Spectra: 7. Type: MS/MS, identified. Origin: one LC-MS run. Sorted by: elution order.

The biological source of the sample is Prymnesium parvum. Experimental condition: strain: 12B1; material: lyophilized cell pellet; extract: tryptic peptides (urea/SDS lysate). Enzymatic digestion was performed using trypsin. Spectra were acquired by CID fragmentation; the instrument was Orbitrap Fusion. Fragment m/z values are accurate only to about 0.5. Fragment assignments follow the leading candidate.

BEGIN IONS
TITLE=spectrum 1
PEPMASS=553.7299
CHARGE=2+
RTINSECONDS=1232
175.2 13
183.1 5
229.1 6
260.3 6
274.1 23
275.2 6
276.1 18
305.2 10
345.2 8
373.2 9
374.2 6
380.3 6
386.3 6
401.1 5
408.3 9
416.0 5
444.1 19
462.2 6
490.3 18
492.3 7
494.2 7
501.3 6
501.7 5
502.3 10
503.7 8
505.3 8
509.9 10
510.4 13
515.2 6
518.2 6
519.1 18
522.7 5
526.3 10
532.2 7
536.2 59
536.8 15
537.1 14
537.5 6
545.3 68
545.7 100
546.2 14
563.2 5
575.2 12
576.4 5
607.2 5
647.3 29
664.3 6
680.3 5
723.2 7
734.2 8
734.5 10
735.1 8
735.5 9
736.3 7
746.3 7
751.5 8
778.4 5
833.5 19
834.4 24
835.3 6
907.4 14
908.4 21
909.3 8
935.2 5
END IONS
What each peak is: y1+ (175.2); b3+ or y2+ (274.1); a4+ (345.2); b4+ (373.2); y9++ (510.4); y6+ (734.5); y7+ or b8+ (833.5)
Top hit: SGEVDDDDVR
Reliability: 0.98
Chemical formula: C42H67N13O22
Precursor error: -6.4 ppm
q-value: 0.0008
Stretches of unproven order: G2-V4, D5-V9

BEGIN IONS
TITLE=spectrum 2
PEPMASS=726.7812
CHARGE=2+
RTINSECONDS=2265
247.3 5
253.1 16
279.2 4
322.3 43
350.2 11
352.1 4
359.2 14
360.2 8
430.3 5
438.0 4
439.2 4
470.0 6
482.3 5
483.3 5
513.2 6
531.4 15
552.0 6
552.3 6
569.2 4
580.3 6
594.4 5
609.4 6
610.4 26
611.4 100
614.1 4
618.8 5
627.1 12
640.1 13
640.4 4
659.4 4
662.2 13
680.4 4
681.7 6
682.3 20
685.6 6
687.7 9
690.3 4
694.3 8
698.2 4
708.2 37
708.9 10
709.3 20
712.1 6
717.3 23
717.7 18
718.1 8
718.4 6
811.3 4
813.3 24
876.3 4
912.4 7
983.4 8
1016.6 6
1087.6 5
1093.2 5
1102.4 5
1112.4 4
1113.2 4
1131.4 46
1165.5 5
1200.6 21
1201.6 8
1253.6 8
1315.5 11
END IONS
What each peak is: b2+ (253.1); y2+ (322.3); a5+ (513.2); y4+ (552.3); y5-H2O+ (694.3); y5+ (712.1); p-H2O++ (717.7); y6+ (813.3); y7+ (912.4); y8+ (983.4); b10+ (1131.4); y10+ (1200.6); y10+ iso1 (1201.6); y11+ (1315.5)
Top hit: HDGC[Carbamidomethyl]AVTC[Carbamidomethyl]DDFR
Reliability: 0.99
Chemical formula: C57H85N19O22S2
Precursor error: -5.5 ppm
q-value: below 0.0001
Stretches of unproven order: G3-C4, F11-R12

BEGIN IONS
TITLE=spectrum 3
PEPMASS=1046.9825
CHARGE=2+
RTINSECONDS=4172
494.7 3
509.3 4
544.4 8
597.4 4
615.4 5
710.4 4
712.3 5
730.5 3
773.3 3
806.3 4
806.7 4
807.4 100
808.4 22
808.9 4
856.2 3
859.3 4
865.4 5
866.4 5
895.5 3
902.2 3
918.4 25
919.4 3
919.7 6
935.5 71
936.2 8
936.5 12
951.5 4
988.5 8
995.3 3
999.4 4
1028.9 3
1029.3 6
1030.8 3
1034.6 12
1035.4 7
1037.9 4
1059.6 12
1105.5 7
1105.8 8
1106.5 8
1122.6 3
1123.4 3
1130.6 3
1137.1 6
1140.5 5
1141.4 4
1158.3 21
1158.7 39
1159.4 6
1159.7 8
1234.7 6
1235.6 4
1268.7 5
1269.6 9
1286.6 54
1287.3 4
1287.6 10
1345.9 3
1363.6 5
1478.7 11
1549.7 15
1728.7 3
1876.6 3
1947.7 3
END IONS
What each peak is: b5+ (544.4); b6-H2O+ (597.4); b6+ (615.4); y6+ (710.4); b7-H2O+ (712.3); b7+ (730.5); y7+ (807.4); y7+ iso1 (808.4); b8+ (859.3); y8-NH3+ (918.4); y8-NH3+ iso1 (919.4); y8+ (935.5); b9+ (988.5); y9+ (1034.6); y9+ iso1 (1035.4); b10+ (1059.6); a11+ (1130.6); b11-H2O+ (1140.5); b11+ (1158.7); y11+ (1234.7); y11+ iso1 (1235.6); b12-H2O+ (1268.7); b12-NH3+ (1269.6); b12+ (1286.6); y12+ (1363.6); y13+ (1478.7); y14+ (1549.7); b16+ (1728.7)
Top hit: SSQQLADEEAVQPSEEFAK
Reliability: 0.99
Chemical formula: C88H137N23O36
Precursor error: -4.4 ppm
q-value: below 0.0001
Stretches of unproven order: S1-L5, S14-E16, F17-K19

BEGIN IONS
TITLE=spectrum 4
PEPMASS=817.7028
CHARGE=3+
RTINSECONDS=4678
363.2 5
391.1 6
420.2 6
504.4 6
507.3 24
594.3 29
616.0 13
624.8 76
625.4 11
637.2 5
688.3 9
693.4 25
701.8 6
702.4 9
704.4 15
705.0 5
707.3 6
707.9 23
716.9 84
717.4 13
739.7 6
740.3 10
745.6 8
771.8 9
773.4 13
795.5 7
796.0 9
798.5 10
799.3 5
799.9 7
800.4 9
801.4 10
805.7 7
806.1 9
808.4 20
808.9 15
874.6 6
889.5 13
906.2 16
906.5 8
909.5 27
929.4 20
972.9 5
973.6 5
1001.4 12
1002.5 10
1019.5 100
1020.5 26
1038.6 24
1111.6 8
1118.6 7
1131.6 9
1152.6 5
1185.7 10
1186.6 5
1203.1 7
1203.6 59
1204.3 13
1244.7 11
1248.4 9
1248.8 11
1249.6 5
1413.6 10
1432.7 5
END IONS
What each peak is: y4+ (420.2); y5+ (507.3); y6+ (594.3); y12-H2O++ (616.0); y12++ (624.8); y7+ (693.4); b6+ (704.4); y14++ (716.9); b14++ (771.8); y15++ or b7-H2O+ (773.4); y8+ (808.4); y17++ (874.6); b8-NH3+ (889.5); b8+ (906.5); y9+ (909.5); b17++ (929.4); b9-H2O+ (1001.4); b9-H2O+ iso1 (1002.5); b9+ (1019.5); y10+ (1038.6); b11+ (1203.6); y12+ (1248.8); y12+ iso1 (1249.6); b13+ (1413.6); y14+ (1432.7)
Top hit: VVQDDM[Oxidation]SDLPSPIETDVSSDASK
Reliability: 0.99
Chemical formula: C100H163N25O44S
Precursor error: -5.7 ppm
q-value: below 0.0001
Stretches of unproven order: V1-M6, S7-D8, P10-S11, P12-I13, D20-K23

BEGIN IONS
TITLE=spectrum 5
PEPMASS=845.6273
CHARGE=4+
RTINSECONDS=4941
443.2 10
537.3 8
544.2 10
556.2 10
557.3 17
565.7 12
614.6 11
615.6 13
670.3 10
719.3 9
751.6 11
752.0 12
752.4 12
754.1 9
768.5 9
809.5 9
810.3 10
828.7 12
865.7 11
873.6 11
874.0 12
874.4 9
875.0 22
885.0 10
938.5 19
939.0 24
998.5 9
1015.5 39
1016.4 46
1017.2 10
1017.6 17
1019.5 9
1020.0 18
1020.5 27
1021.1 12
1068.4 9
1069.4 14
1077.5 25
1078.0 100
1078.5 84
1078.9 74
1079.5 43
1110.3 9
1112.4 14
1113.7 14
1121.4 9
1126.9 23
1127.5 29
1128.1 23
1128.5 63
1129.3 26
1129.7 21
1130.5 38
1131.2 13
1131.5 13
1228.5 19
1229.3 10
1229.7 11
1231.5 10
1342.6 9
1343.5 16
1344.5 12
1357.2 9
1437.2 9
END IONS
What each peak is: b4+ (443.2); b5+ (556.2); b6+ (670.3); y13++ or y19+++ (751.6); y15++ or b15-H2O++ (873.6); b9+ (1015.5); y17++ (1019.5); y18++ (1077.5); b28+++ (1078.5); y19++ (1126.9); b10+ (1128.5); b12+ (1342.6)
Top hit: PDTELNDDDLVDYEEDEAVDEKPSEEIKK
Reliability: 0.90
Chemical formula: C142H219N33O62
Precursor error: -5.8 ppm
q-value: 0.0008
Stretches of unproven order: P1-E4, Y13-K28

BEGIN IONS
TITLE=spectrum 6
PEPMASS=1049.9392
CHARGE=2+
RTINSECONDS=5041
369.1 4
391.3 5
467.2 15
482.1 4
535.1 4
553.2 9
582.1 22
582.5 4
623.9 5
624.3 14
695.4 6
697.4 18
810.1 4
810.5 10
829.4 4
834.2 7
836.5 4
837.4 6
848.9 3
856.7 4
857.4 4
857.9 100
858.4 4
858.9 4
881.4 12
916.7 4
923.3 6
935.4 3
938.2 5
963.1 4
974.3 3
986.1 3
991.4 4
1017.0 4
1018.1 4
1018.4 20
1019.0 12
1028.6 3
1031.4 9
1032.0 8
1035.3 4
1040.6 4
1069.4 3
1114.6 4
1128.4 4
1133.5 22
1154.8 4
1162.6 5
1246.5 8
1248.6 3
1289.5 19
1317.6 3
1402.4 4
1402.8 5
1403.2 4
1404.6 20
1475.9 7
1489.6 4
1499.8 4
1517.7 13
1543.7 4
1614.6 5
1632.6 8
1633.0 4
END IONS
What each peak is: y3+ (467.2); b5+ (482.1); b6-H2O+ (535.1); b6+ (553.2); y4+ (582.1); y10++ (623.9); b7+ (624.3); b8+ (695.4); y5+ (697.4); y6+ (810.5); b10-NH3+ (836.5); y16++ (857.9); y7+ (881.4); y8+ (1018.4); y9+ (1133.5); y10+ (1246.5); b14+ (1289.5); y11+ (1317.6); b15+ (1402.8); y12+ (1404.6); b16-H2O+ (1499.8); b16+ (1517.7); b17-H2O+ (1614.6); b17+ (1632.6)
Top hit: [Gln->pyro-Glu]-QSADPAAASALDHAIDDC[Carbamidomethyl]C[Carbamidomethyl]K
Reliability: 0.99
Chemical formula: C84H131N25O34S2
Precursor error: -4.4 ppm
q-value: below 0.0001
Stretches of unproven order: Q1-D4, C18-K20

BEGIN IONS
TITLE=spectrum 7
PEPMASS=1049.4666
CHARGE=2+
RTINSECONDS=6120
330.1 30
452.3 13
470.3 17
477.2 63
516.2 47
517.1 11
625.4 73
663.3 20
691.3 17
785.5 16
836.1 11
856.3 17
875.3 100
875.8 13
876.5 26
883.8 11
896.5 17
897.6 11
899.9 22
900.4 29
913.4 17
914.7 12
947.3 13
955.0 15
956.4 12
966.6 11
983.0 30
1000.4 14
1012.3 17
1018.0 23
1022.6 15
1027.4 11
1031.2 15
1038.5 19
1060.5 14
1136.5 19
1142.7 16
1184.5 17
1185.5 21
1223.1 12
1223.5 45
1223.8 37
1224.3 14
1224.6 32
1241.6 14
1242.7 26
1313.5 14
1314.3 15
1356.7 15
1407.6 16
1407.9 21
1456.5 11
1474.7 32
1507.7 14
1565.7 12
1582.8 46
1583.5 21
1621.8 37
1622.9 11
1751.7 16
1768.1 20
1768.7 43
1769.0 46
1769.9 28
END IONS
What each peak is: y4+ (516.2); y4+ iso1 (517.1); y5+ (663.3); y7+ or b7+ (875.3); y14++ (900.4); y8+ (1038.5); b9+ (1060.5); y10+ (1223.8); a12+ (1407.6); b13-NH3+ (1565.7); b13+ (1582.8)
Top hit: ALDPWYEANYPDFPPM[Oxidation]R
Reliability: 0.90
Chemical formula: C98H132N22O28S
Precursor error: -5.5 ppm
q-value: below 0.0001
Stretches of unproven order: A1-D3, P4-E7, A8-N9, Y10-D12, P14-R17